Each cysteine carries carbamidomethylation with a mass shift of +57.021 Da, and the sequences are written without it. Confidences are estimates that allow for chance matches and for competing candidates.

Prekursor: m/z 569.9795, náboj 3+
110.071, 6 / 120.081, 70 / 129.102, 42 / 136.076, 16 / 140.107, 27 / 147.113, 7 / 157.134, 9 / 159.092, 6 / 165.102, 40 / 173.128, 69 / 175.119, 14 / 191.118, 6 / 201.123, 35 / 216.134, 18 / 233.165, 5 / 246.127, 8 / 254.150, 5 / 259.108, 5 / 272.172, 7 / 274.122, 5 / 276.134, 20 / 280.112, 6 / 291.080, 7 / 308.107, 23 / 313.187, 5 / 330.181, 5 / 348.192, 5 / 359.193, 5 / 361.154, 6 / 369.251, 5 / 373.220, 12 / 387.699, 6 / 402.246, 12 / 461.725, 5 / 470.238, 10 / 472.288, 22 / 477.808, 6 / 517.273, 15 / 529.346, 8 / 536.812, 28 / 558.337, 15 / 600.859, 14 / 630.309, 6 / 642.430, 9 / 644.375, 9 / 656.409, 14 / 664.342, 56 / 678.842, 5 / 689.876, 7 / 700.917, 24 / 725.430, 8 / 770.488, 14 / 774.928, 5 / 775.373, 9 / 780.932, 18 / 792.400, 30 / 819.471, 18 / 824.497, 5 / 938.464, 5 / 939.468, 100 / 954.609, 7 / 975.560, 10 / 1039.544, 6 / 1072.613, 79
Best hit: FCLSKPGVYK(prop)VTPR
Certainty: 0.90
Alternatives: none found
Monoisotopic mass: 1706.9178 Da
Share of listed intensity explained: 37%
Backbone bonds with an ion: 12 of 13
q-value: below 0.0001
Observed mass: 1706.917 Da
Order not fixed by the main ion series: G7-V8
Explained peaks: y1 (175.119), y2 (272.172), y3 (373.220), y4 (472.288), y5 (656.409), y6 (819.471), y8 (975.560), y9 (1072.613), y9++ (536.812), y10++ (600.859), y11++ (644.375), y12++ (700.917), y13++ (780.932), b2 (308.107), a2 (280.112), int. PGV (254.150), int. SKP (313.187), int. CLS (361.154), Imm-F (120.081), Imm-Y (136.076)

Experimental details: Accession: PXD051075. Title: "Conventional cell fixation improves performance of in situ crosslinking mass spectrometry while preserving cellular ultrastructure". Species listed for the study: Escherichia coli and Homo sapiens. The proteins underwent trypsin digestion. Instrument = Orbitrap Eclipse; fragmentation = HCD.